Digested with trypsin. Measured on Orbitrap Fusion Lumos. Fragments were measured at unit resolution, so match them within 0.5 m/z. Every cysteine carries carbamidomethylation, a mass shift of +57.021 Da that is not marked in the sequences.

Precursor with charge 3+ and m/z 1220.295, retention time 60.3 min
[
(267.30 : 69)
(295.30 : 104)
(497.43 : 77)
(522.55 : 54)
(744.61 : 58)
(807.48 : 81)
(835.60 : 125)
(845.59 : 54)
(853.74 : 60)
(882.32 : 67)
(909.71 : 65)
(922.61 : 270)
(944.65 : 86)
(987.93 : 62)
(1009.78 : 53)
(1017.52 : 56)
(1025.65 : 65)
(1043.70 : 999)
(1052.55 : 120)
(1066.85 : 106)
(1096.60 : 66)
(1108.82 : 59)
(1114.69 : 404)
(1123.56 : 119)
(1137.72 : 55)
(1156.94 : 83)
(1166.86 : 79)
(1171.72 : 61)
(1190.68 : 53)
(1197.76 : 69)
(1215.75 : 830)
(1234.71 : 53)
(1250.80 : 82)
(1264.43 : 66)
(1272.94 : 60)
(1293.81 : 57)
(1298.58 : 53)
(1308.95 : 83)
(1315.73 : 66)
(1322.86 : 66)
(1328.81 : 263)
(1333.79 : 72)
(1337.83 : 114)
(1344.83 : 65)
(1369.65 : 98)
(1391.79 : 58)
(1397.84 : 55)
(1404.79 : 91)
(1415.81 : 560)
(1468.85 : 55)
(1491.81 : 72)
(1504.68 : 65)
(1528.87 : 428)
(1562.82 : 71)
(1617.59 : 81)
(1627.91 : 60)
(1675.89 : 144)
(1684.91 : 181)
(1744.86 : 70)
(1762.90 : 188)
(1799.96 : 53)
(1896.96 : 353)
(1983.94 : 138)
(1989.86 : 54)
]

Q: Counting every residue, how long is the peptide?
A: The peptide is 36 residues long.

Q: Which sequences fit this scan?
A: YMMPKGVDPSKVASALSPDGVLSITAPTTGQAALER, probability 99%

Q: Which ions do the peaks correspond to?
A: 1043.70 is y(10); 1215.75 is y(12); 1415.81 is y(14); 1528.87 is y(15); 1114.69 is y(11); 1896.96 is y(19); 922.61 is b(8); 1328.81 is y(13); 1762.90 is b(17); 1684.91 is y(17); 1675.89 is b(16); 1983.94 is y(20); 295.30 is b(2); 1369.65 is y(28)^2; 1404.79 is b(13); 1308.95 is b(26)^2; 807.48 is b(7); 1617.59 is y(33)^2; 1491.81 is b(14); 1333.79 is b(12); 1562.82 is b(15); 1744.86 is b(17)-H2O; 1197.76 is y(12)-H2O; 267.30 is a(2); 1096.60 is y(11)-H2O; 1264.43 is b(25)-H2O^2; 1315.73 is b(12)-H2O; 1025.65 is y(10)-H2O; 987.93 is b(19)^2; 1627.91 is y(16); 744.61 is y(7); 1397.84 is y(14)-H2O; 845.59 is y(8); 522.55 is y(10)^2; 1799.96 is y(18); 1234.71 is b(11)

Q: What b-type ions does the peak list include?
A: b2, b7, b8, b11, b12, b13, b14, b15, b16, b17, b19 and b26.